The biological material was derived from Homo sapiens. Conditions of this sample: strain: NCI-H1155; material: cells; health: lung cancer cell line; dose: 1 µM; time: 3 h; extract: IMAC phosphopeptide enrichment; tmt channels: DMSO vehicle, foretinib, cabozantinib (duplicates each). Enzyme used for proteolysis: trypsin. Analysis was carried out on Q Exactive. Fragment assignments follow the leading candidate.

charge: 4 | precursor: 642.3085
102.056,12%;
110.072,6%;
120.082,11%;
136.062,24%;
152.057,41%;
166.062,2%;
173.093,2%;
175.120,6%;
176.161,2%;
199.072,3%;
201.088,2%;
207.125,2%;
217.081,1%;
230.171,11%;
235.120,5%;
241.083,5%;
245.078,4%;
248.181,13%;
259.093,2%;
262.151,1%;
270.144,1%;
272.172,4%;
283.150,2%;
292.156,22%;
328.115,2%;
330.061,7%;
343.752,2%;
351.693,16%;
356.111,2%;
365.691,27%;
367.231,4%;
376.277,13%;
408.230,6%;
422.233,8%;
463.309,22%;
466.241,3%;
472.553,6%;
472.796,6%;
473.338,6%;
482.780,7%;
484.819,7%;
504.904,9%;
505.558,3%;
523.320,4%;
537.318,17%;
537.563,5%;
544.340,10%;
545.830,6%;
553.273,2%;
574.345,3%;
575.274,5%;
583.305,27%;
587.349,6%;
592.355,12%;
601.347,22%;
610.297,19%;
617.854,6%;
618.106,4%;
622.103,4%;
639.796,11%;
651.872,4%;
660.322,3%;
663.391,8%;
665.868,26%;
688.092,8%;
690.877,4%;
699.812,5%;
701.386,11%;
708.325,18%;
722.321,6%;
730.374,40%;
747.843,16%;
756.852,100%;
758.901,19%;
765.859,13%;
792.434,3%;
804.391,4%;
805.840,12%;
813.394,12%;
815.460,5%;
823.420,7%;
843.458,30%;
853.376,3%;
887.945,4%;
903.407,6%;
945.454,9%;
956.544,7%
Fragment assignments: y1 = 175.120, y2 = 262.151, y4 = 466.241, y5 = 553.273, y6 = 610.297, y8 = 853.376, y14^2+ = 805.840, y14^3+ = 537.563, b1 = 367.231, b3 = 583.305, b3^2+ = 292.156, b4 = 730.374, b4^2+ = 365.691, b5 = 843.458, b5^2+ = 422.233, b6 = 956.544, y11-H3PO4^2+ = 575.274, y12-H3PO4^2+ = 639.796, y13-H3PO4^2+ = 708.325, y14-H3PO4^2+ = 756.852, y15-H3PO4^2+ = 813.394, b3-H2O^2+ = 283.150, a5 = 815.460, internal TD-H2O = 199.072, internal PH-CO = 207.125, internal TD = 217.081, internal PH = 235.120, imm. E = 102.056, imm. H = 110.072, imm. F = 120.082, tag ion = 230.171
ID: (tmt)-HTDFLLPHERAS(ph)QDGSGFSR (0.99)
Modifications: a TMT 6/10/11-plex tag on the N-terminus and phosphorylation on S12 | Formula: C105[13C]4H166N32[15N]O37P | Monoisotopic mass: 2565.1965 Da | Bond coverage: 11 of 19 | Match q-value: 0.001 | Observed mass: 2565.205 Da | Order not shown by the fragments: T2-D3, P7-S12, Q13-D14, G17-F18